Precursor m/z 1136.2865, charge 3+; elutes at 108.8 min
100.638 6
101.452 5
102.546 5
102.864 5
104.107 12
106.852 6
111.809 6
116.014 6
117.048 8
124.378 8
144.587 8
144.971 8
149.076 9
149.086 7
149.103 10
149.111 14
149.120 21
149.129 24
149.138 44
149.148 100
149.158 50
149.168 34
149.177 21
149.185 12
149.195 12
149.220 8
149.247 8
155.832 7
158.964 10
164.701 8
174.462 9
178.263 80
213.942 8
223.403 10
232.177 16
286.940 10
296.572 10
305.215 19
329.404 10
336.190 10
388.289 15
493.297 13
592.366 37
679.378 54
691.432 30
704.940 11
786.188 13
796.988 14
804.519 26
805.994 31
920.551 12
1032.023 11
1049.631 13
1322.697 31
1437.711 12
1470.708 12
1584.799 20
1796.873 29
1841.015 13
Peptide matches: {"(tmtpro)-TSVVLSWTK(tmtpro)PDFDGGSIITDYLVER": "90%"}
PTMs: a TMTpro tag on the N-terminus and a TMTpro tag on K9
Theoretical neutral mass: 3405.8317 Da
Mass error: +1.7 ppm
Matched intensity: 30%
Cleavages seen: 9 of 24
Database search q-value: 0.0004
Protein: Titin (Ttn, A2ASS6)
Residues: 29266-29290
Neutral mass: 3405.838 Da
Order not shown by the fragments: T1-S2, S6-K9, P10-D11, G14-D20, Y21-R25
Fragment assignments:
305.215: cleaved tag
493.297: b2
592.366: b3
679.378: y5
691.432: b4
796.988: b9-H2O++
804.519: b5
805.994: b9++
1322.697: y12
1437.711: y13
1584.799: y14
1796.873: y16

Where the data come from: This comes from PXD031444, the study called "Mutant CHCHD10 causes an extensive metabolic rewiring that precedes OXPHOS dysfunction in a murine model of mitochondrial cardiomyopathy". The sample was taken from Mus musculus. Conditions of this sample: material: heart. Proteolytic enzyme: trypsin. Run on Orbitrap Fusion Lumos, fragmented with HCD.